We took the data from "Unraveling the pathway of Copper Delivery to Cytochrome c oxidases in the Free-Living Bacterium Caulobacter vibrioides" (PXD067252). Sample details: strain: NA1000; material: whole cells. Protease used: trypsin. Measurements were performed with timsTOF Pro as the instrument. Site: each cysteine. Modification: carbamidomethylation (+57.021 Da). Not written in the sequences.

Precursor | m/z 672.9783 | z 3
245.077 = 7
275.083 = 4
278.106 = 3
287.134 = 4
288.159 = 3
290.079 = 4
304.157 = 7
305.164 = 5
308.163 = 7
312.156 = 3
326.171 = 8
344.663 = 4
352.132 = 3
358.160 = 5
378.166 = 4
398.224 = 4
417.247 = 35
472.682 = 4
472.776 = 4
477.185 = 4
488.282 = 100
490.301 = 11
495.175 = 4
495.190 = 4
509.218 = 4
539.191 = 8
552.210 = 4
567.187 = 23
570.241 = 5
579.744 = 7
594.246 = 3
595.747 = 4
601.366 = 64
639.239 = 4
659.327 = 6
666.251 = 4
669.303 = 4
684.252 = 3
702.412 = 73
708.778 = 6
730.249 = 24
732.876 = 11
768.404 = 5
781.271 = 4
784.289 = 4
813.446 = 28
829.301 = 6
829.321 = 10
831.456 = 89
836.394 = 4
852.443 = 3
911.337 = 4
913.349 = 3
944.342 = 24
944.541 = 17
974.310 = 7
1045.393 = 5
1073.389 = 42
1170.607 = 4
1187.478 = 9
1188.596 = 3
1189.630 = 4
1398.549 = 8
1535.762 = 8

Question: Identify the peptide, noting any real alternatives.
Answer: YGGCEYVDEIETIAIER
Conf.: very high, 99%

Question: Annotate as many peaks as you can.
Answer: y2 at 304.157, y3 at 417.247, y4 at 488.282, y5 at 601.366, y6 at 702.412, y7 at 831.456, y8 at 944.541, y8++ at 472.776, y10 at 1188.596, b5 at 567.187, b6 at 730.249, b7 at 829.321, b8 at 944.342, b9 at 1073.389, y2-NH3 at 287.134, y7-H2O at 813.446, y10-H2O at 1170.607, b12-H2O at 1398.549, a5 at 539.191, a9 at 1045.393, int(DE) at 245.077, int(GGC) at 275.083, int(CE) at 290.079, int(DEI) at 358.160, int(YVD) at 378.166, int(CEYV) at 552.210

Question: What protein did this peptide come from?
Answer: Serine hydroxymethyltransferase (glyA, Q9A8J6), residues 72 to 88.

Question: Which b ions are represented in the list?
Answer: b5, b6, b7, b8 and b9.

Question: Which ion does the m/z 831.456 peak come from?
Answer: m/z 831.456 is y7: the last 7 residues (ETIAIER), charge 1+.